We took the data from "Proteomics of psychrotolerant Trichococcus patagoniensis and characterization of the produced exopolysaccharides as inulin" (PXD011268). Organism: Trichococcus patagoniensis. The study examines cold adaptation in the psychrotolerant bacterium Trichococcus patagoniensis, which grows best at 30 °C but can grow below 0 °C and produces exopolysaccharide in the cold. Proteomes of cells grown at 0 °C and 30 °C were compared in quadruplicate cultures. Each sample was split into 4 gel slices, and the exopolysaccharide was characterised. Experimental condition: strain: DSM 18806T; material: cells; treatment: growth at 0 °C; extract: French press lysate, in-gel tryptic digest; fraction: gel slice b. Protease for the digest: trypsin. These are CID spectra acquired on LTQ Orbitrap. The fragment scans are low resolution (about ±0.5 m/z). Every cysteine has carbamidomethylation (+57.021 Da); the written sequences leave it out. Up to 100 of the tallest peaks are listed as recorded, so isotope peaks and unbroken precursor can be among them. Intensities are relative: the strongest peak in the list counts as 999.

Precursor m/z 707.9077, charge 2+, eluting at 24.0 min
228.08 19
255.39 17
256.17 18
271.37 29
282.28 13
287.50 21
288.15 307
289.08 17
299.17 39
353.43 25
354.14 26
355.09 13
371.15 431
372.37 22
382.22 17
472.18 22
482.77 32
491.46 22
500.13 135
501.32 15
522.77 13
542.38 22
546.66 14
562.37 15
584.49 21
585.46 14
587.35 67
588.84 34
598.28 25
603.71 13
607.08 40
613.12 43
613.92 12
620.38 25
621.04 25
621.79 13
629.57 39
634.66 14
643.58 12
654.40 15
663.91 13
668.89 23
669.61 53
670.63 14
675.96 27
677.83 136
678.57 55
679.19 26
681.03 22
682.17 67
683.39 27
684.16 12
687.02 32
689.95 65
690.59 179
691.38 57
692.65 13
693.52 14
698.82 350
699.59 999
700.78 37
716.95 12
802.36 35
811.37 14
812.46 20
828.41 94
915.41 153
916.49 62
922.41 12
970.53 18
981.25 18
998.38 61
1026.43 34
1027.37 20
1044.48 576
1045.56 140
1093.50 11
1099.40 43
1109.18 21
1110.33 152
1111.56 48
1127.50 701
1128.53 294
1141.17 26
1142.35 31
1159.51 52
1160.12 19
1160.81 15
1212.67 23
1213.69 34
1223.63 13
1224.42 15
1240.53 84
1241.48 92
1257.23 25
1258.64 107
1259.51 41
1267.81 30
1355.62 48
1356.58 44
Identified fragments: y2 (288.15), y5 (587.35), y7 (802.36), y8 (915.41), y9 (1044.48), y10 (1159.51), y11 (1258.64), b3 (371.15), b4 (500.13), b5 (613.12), b7 (828.41), b9 (998.38), b10 (1127.50), b11 (1240.53), y9-H2O (1026.43), y11-NH3 (1241.48), b3-NH3 (354.14), b6-H2O (682.17), a4 (472.18), p-H2O++ (698.82), b4 13C (501.32), b5 13C (613.92), y8 13C (916.49), y9-H2O 13C (1027.37), y9 13C (1045.56), b10 13C (1128.53), y11 13C (1259.51)
First choice: RVDELSKGLELR, firm
Elemental formula: C60H107N19O20 | Theoretical neutral mass: 1413.7940 Da | Precursor error: +4.9 ppm | Backbone bonds with an ion: 9 of 11 | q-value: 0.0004 | Taxon: Trichococcus patagoniensis | Measured neutral mass: 1413.801 Da | Residues the ladder does not order: S6-K7, G8-L9